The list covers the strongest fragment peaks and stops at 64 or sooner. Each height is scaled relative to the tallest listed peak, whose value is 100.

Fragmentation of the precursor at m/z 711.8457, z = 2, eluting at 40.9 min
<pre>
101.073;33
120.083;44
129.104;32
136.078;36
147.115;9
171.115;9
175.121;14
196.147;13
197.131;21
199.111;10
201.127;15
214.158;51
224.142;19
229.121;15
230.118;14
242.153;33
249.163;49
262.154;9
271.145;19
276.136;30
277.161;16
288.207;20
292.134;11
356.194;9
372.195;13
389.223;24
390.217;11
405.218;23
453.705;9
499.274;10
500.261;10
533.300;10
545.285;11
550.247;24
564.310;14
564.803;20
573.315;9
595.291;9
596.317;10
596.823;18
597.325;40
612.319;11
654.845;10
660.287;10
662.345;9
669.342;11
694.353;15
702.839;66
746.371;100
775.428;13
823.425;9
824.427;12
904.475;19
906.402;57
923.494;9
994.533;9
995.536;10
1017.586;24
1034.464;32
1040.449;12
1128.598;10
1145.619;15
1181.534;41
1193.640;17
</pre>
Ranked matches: {"QLFQC[Carbamidomethyl]PVC[Carbamidomethyl]QSR": "99%"}
PTMs: carbamidomethylation on C5 and carbamidomethylation on C8
Formula: C59H95N19O18S2
Calculated mass: 1421.6544 Da
Precursor error: +15.8 ppm
Explained intensity: 50%
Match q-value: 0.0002
Source protein: Methyltransferase domain-containing protein (RAK27_15500, A0AAW9JT87)
Residues: 16-26
Taxon: Carnobacterium maltaromaticum
Neutral mass: 1421.677 Da
Explained peaks:
<pre>
101.073;33 a1
120.083;44 F immonium
129.104;32 none
136.078;36 none
147.115;9 none
171.115;9 none
175.121;14 y1
196.147;13 none
197.131;21 int(PV)
199.111;10 none
201.127;15 none
214.158;51 a2
224.142;19 b2-H2O
229.121;15 none
230.118;14 none
242.153;33 b2
249.163;49 none
262.154;9 y2
271.145;19 none
276.136;30 int(FQ)
277.161;16 none
288.207;20 none
292.134;11 none
356.194;9 none
372.195;13 b3-NH3
389.223;24 b3
390.217;11 y3
405.218;23 none
453.705;9 y7²⁺
499.274;10 b4-H2O
500.261;10 b4-NH3
533.300;10 none
545.285;11 none
550.247;24 y4
564.310;14 none
564.803;20 none
573.315;9 none
595.291;9 none
596.317;10 none
596.823;18 none
597.325;40 none
612.319;11 none
654.845;10 none
660.287;10 b5-NH3
662.345;9 none
669.342;11 none
694.353;15 none
702.839;66 p-H2O²⁺
746.371;100 y6
775.428;13 none
823.425;9 none
824.427;12 none
904.475;19 none
906.402;57 y7
923.494;9 none
994.533;9 none
995.536;10 none
1017.586;24 none
1034.464;32 y8
1040.449;12 none
1128.598;10 none
1145.619;15 none
1181.534;41 y9
1193.640;17 none
</pre>
Likely also present: LYQLELEEKEK, 2+, precursor 711.39. Ions: 147.115 = y1, 277.161 = b2, 405.218 = b3, 533.300 = y4, 662.345 = y5, 775.428 = y6, 904.475 = y7, 1145.619 = y9

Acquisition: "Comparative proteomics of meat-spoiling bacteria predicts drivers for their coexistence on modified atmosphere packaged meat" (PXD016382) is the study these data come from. Sample details: material: bacterial cells; medium: meat simulation medium; time: exponential growth phase. Protein cleavage by trypsin. Fragmentation by HCD; spectra measured on Q Exactive HF-X.